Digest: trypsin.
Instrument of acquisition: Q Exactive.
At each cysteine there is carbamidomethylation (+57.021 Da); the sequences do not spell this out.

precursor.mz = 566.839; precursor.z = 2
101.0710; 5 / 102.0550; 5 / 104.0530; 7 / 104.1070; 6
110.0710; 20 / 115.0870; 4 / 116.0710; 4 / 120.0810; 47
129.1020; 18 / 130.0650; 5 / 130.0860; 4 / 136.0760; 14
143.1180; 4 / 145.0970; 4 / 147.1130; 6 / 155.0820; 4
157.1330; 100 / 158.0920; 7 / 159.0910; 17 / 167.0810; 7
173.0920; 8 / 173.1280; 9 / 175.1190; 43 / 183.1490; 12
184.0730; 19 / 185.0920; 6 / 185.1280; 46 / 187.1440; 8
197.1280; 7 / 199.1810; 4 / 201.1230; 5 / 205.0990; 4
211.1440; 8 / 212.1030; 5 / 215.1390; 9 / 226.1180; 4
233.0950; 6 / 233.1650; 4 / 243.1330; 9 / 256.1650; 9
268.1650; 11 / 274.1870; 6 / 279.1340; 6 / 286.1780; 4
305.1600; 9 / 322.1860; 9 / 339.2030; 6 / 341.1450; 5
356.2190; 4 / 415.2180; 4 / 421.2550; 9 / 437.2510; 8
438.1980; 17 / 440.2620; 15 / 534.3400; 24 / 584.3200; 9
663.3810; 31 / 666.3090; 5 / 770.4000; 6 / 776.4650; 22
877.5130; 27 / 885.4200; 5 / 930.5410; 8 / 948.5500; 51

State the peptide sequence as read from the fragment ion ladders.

Converting the precursor at m/z 566.839 (2+) to neutral mass gives 1131.663 Da.

y ions in order from the C-terminus, measured from water plus a proton (19.018):
y1 175.1190: +156.1012 = R
y2 322.1860: +147.0670 = F
y3 421.2550: +99.0690 = V
y4 534.3400: +113.0850 = L/I
y5 663.3810: +129.0410 = E
y6 776.4650: +113.0840 = L/I
y7 877.5130: +101.0480 = T
y8 948.5500: +71.0370 = A
Mass difference, last y ion to MH+: 184.12 = a gap that fits A + L/I (order open)

b-ion series, N-terminus onward, starting at 1.007 (a proton):
b2 185.1280: +184.1207 = a gap that fits A + L/I (order open)
b3 256.1650: +71.0370 = A

These steps get as far as {184.1207}ATLELVFR, leaving the gaps open. Each L may be isoleucine.

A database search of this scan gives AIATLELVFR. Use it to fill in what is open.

- AI: calculated 184.121, observed 184.1207
Calculated mass 1131.665 Da; observed 1131.663 Da.

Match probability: 0.99
Peak assignments: 157.1330: a2, 948.5500: y8, 120.0810: Imm-F, 185.1280: b2, 175.1190: y1, 663.3810: y5, 877.5130: y7, 534.3400: y4, 776.4650: y6, 268.1650: IAT-18 internal, 243.1330: LE internal, 305.1600: y2-17, 322.1860: y2, 215.1390: TL internal, 256.1650: b3, 421.2550: y3, 930.5410: y8-18, 187.1440: TL-28 internal, 173.0920: AT internal, 158.0920: y1-17, 197.1280: TL-18 internal, 339.2030: b4-18, 102.0550: Imm-E, 356.2190: LEL internal, 145.0970: AT-28 internal, 415.2180: ATLE internal, 155.0820: AT-18 internal, 286.1780: IAT internal